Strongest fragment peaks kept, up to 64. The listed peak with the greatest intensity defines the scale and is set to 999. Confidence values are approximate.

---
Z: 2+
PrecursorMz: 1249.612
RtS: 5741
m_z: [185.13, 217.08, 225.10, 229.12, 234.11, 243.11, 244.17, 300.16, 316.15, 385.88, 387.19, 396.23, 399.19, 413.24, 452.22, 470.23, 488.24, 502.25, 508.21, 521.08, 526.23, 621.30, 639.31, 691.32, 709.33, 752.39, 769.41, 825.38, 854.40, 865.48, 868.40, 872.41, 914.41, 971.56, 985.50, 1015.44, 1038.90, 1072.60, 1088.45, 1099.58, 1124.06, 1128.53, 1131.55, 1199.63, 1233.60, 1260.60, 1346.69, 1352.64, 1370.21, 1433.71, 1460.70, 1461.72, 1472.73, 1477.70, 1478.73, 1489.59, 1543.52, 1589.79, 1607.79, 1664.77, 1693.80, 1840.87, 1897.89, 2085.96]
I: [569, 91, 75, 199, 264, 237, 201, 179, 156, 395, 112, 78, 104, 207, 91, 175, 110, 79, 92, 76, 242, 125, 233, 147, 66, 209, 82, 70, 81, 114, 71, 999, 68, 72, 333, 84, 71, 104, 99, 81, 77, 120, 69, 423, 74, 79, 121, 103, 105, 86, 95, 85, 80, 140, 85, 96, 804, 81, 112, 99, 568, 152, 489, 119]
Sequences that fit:
1. LAIDSTGFSEMFTIIHSVSDLSQ	fairly confident
Modified residues: none | Matched intensity: 48% | Protein match: Anti-sigma factor antagonist (FUT82_11440, A0A0B7GYS9) | Stretches of unproven order: L1-A2, I3-D4, S5-T6, S9-M11, T13-I14, H16-L21, S22-Q23
Fragment annotation: y8 (872.41), b2 (185.13), y15 (1693.80), y17 (1897.89), y11 (1199.63), y9 (985.50), y2 (234.11), b4 (413.24), int ID (229.12), int AID (300.16), int IDS (316.15), y16 (1840.87), y12 (1346.69), y19 (2085.96), int AIDS (387.19), y13-NH3 (1460.70), y2-NH3 (217.08), y8-H2O (854.40), b21-H2O++ (1124.06), int HS (225.10)

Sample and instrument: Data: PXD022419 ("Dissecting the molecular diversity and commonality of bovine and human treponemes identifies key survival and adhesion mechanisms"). Recorded for this sample: organism: Treponema phagedenis; material: cell pellet. Protease: trypsin. Recorded on Q Exactive.